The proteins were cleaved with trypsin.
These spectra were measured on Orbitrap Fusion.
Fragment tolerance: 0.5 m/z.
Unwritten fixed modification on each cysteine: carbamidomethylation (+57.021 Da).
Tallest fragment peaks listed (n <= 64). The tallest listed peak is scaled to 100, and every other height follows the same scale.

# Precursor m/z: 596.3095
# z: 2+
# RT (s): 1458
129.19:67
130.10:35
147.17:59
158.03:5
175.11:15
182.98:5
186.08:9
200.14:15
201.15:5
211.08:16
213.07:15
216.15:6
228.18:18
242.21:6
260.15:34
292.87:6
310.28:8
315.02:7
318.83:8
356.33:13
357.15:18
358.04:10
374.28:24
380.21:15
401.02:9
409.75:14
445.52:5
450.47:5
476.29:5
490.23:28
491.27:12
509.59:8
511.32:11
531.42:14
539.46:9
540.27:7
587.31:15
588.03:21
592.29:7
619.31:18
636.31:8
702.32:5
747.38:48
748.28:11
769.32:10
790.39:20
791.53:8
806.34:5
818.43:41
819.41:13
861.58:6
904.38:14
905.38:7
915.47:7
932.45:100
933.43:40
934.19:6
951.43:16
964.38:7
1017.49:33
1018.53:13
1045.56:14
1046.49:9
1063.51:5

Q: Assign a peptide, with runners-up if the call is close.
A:
1. ARFDEQANIK [0.99]

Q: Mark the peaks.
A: b8+ 932.45; y1-H2O+ 129.19; y1+ 147.17; b6+ 747.38; b7+ 818.43; b8+ isotope 933.43; y2+ 260.15; b4+ 490.23; y3+ 374.28; a7+ 790.39; b5+ 619.31; b3-H2O+ or y3-NH3+ 357.15; b2+ 228.18; b2-NH3+ 211.08; a2+ 200.14; p-H2O++ 587.31; b9+ 1045.56; b7+ isotope 819.41; y3-H2O+ 356.33; b4+ isotope 491.27; b6+ isotope 748.28; b9+ isotope 1046.49; b5++ 310.28; b8-NH3+ 915.47; y8+ 964.38; y2-H2O+ 242.21; y6+ 702.32

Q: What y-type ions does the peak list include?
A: y1, y2, y3, y6 and y8.

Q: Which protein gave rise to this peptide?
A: Polyphosphate kinase (ppk, A0QUZ3), residues 458 to 467.